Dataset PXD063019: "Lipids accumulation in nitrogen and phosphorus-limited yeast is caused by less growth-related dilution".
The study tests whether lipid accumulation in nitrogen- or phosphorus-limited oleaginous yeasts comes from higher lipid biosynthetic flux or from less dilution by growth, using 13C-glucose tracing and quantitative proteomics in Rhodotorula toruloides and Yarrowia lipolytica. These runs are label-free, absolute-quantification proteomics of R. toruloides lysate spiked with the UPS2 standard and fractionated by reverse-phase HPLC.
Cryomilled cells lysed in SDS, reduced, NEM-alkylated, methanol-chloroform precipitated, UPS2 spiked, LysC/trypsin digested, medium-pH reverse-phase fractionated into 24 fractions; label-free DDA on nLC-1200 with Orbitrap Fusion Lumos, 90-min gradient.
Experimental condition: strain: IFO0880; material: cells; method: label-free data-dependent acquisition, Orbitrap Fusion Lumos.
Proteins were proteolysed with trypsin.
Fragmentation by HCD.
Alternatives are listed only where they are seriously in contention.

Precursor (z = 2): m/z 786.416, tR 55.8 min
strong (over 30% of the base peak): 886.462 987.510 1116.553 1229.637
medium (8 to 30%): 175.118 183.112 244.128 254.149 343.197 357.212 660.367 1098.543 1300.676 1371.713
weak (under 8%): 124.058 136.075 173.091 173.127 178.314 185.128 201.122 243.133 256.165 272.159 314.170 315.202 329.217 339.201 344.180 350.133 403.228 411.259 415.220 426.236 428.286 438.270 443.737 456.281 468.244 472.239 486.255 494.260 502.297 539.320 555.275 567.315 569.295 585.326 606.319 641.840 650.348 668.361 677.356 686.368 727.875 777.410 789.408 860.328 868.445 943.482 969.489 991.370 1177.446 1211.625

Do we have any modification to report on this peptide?
None.

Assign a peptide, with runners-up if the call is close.
#1 VTAALETPEGTVLDR, probability 0.99

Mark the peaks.
175.118 y1+; 403.228 y3+; 502.297 y4+; 660.367 y6+; 789.408 y7+; 886.462 y8+; 443.737 y8++; 987.510 y9+; 494.260 y9++; 1116.553 y10+; 1229.637 y11+; 1300.676 y12+; 1371.713 y13+; 201.122 b2+; 272.159 b3+; 343.197 b4+; 456.281 b5+; 585.326 b6+; 686.368 b7+; 969.489 b10+; 868.445 y8-H2O+; 1098.543 y10-H2O+; 1211.625 y11-H2O+; 606.319 y11-H2O++; 641.840 y12-H2O++; 677.356 y13-H2O++; 727.875 y14-H2O++; 183.112 b2-H2O+; 254.149 b3-H2O+; 438.270 b5-H2O+; 567.315 b6-H2O+; 668.361 b7-H2O+; 173.127 a2+; 315.202 a4+; 428.286 a5+; 777.410 prec-H2O++; 173.091 internal-TA; 185.128 internal-AL; 243.133 internal-LE; 244.128 internal-TAA; 256.165 internal-AAL; 314.170 internal-ALE; 344.180 internal-LET; 357.212 internal-TAAL; 415.220 internal-ALET

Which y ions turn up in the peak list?
y1, y3, y4, y6, y7, y8, y9, y10, y11, y12 and y13.

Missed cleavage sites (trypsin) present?
It has none.